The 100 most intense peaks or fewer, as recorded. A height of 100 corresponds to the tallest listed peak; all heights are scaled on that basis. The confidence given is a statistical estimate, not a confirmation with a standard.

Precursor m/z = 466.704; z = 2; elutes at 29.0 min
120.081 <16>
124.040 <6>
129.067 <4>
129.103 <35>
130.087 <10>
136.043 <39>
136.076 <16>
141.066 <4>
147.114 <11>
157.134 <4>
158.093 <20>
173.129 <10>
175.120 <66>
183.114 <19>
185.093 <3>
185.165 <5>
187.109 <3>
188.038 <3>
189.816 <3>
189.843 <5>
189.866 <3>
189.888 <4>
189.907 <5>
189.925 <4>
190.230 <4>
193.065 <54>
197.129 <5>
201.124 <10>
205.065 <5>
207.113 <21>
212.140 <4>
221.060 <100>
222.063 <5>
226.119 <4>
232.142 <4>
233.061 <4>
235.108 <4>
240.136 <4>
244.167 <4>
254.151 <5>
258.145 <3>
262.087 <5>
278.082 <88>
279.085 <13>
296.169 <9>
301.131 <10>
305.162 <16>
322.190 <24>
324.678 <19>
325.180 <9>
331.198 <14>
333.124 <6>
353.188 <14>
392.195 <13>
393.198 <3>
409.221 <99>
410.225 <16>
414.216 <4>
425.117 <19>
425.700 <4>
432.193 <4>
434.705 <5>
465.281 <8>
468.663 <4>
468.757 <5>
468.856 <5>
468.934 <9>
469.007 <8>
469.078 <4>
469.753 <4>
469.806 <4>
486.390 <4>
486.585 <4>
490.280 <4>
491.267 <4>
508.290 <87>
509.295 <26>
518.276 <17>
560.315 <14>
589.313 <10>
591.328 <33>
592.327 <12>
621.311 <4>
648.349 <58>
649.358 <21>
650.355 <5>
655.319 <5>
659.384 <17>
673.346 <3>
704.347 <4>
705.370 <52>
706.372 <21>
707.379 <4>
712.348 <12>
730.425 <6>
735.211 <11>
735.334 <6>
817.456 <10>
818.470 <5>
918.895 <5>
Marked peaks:
| m/z | ion |
|---|---|
| 221.060 | b2 |
| 409.221 | y3 |
| 278.082 | b3 |
| 508.290 | y4 |
| 175.120 | y1 |
| 648.349 | y6-CH4SO |
| 193.065 | a2 |
| 705.370 | y7-CH4SO |
| 136.043 | a1 |
| 591.328 | y5-CH4SO |
| 509.295 | y4 M+1 |
| 322.190 | y2 |
| 706.372 | y7-CH4SO M+1 |
| 207.113 | int SF-CO |
| 649.358 | y6-CH4SO M+1 |
| 158.093 | y1-NH3 |
| 425.117 | b4 |
| 410.225 | y3 M+1 |
| 305.162 | y2-NH3 |
| 120.081 | imm. F |
| 392.195 | y3-NH3 |
| 279.085 | b3 M+1 |
| 712.348 | y6 |
| 592.327 | y5-CH4SO M+1 |
| 262.087 | int GGM(+15.99) |
| 434.705 | precursor-CH4SO 2+ |
| 205.065 | int GM(+15.99) |
| 222.063 | b2 M+1 |
| 655.319 | y5 |
| 491.267 | y4-NH3 |
| 707.379 | y7-CH4SO M+2 |
| 235.108 | int SF |
| 490.280 | y4-H2O |
| 187.109 | int VS |
| 393.198 | y3-NH3 M+1 |
Hits:
- M(+31.99)GGM(+15.99)VSFR 90%
Chemical formula: C37H61N11O13S2; Explained intensity: 67%; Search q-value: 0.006; Protein match: Acetyl-CoA carboxylase 1 (ACACA, Q13085); Position in protein: 1233-1240; Neutral mass: 931.393 Da; Order not fixed by the main ion series: M1-G2

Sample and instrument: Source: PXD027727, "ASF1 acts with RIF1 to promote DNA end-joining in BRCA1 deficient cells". The biological source of the sample is Homo sapiens. Digestion enzyme: trypsin. Data were collected with HCD fragmentation on Q Exactive HF.